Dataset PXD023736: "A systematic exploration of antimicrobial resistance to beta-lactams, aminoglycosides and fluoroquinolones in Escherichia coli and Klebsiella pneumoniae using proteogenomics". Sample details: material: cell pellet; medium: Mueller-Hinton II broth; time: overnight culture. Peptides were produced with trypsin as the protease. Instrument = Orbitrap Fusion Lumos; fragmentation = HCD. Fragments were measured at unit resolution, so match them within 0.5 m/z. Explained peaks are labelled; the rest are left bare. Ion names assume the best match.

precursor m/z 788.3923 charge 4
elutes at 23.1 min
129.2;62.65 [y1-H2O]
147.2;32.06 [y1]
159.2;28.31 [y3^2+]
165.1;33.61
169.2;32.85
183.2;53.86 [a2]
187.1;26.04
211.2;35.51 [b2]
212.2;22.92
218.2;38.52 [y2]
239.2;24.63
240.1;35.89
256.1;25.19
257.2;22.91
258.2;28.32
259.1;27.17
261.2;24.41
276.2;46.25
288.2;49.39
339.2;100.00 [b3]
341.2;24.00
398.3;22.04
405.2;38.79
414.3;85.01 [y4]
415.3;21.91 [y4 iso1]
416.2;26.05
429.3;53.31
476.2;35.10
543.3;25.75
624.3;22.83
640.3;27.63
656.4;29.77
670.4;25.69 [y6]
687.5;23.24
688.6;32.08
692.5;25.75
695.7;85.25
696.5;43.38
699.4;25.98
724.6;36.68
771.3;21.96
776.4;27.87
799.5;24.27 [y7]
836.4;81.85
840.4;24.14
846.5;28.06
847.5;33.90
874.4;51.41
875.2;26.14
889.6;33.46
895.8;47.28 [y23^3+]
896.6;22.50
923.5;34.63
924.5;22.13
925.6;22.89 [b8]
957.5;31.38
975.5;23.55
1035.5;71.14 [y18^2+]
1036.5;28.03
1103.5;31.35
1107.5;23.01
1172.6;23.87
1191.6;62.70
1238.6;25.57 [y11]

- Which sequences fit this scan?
  [-17.0265]-QVQQPVM[+15.9949]DRYQQHGM[+15.9949]APLTQEQKPVAK [0.99]

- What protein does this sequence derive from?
  Cell division protein FtsZ (ftsZ, P0A9A8), residues 330 to 356.

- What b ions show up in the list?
  b2, b3 and b8.